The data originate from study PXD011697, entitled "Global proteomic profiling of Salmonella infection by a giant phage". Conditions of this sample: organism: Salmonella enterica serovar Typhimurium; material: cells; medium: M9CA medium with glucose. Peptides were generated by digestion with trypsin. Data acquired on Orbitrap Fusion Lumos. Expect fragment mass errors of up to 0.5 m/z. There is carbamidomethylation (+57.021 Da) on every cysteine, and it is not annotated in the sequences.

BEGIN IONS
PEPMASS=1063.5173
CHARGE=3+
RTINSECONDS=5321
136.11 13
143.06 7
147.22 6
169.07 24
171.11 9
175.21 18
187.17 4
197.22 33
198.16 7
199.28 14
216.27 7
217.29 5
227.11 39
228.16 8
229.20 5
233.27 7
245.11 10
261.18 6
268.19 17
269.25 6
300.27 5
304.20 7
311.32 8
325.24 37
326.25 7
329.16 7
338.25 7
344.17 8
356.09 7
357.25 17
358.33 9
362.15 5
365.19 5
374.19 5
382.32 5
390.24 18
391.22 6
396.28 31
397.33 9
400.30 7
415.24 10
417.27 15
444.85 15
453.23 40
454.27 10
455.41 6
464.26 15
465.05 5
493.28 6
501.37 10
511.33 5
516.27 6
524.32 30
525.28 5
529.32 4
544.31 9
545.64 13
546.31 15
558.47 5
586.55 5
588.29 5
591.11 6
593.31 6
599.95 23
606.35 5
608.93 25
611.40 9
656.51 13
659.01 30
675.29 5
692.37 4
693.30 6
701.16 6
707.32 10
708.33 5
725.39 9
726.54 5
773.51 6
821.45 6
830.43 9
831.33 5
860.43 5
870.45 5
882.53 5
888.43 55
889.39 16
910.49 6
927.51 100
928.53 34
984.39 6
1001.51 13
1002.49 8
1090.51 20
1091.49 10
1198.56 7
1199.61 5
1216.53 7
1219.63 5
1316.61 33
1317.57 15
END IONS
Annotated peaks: 175.21 y1, 304.20 y2, 417.27 y3, 546.31 y4, 773.51 y6, 830.43 y7, 927.51 y8, 464.26 y8^2, 1090.51 y9, 1219.63 y10, 1316.61 y11, 659.01 y11^2, 197.22 b2, 268.19 b3, 325.24 b4, 396.28 b5, 453.23 b6, 227.11 b6^2, 524.32 b7, 611.40 b8, 725.39 b9, 888.43 b10, 444.85 b10^2, 1001.51 b11, 501.37 b11^2, 1216.53 b13, 608.93 b13^2, 529.32 y4-17, 910.49 y8-17, 593.31 b8-18, 707.32 b9-18, 870.45 b10-18, 1198.56 b13-18, 169.07 a2, 860.43 a10, 136.11 immonium Y, 397.33 b5 iso1, 454.27 b6 iso1, 525.28 b7 iso1, 726.54 b9 iso1, 831.33 y7 iso1, 889.39 b10 iso1, 928.53 y8 iso1, 1002.49 b11 iso1, 1091.49 y9 iso1, 1317.57 y11 iso1
Top hit: (+26.02)-VAAGAGASNYINTIAVEDEPEYPGNLELER
Confidence in the match: high, 90%
Theoretical neutral mass: 3187.5310 Da; Error: -0.3 ppm; Intensity explained: 68%; Cleavages seen: 21 of 29; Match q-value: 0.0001; Neutral mass: 3187.530 Da